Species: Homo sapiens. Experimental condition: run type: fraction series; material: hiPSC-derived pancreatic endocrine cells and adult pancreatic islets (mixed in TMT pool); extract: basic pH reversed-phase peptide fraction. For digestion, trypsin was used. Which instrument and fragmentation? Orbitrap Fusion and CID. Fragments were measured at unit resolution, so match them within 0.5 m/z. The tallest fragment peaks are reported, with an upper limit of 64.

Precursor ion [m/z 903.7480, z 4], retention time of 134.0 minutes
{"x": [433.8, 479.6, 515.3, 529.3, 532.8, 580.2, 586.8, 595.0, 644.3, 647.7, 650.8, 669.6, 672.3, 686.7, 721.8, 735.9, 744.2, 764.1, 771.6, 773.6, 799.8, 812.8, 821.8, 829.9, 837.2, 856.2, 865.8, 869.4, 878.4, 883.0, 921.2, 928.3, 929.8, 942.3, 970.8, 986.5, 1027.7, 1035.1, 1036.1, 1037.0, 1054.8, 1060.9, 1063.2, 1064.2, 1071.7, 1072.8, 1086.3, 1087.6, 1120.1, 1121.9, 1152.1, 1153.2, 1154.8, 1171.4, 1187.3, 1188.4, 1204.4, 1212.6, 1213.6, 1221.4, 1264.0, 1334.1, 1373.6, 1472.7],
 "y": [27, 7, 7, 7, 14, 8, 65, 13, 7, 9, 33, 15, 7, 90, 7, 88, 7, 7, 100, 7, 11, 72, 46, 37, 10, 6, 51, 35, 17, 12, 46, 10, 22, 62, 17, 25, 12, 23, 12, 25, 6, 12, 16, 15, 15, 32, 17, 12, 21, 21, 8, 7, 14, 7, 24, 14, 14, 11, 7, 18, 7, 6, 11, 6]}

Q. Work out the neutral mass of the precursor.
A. (m/z − 1.00728) × 4 = 3610.963 Da.

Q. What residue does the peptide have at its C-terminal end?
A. Lysine, written K.

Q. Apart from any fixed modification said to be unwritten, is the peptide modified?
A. Yes, the peptide is modified: a TMT 6/10/11-plex tag on the N-terminus, a TMT 6/10/11-plex tag on K1, carbamidomethylation on C24 and a TMT 6/10/11-plex tag on K28.

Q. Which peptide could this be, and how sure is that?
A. [+229.1629]-K[+229.1629]QQNVDQAVATLQGEGLSVTGTVC[+57.0215]HVGK[+229.1629] 0.99

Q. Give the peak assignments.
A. b4^2 479.6, b7^2 650.8, y4 669.6, b9^2 735.9, y12^2 744.2, b11^2 821.8, y14^2 837.2, y15^2 865.8, b12^2 878.4, y16^2 929.8, b13^2 942.3, b14^2 970.8, y17^2 986.5, y18-18^2 or b25^3 1027.7, b15^2 1035.1, y18^2 1037.0, b26^3 1060.9, b17^2 1120.1, y20^2 1121.9, b18-18^2 or b6-17 1154.8, b19-18^2 1204.4, y22^2 1221.4, b20^2 1264.0, y11 1373.6, b24^2 1472.7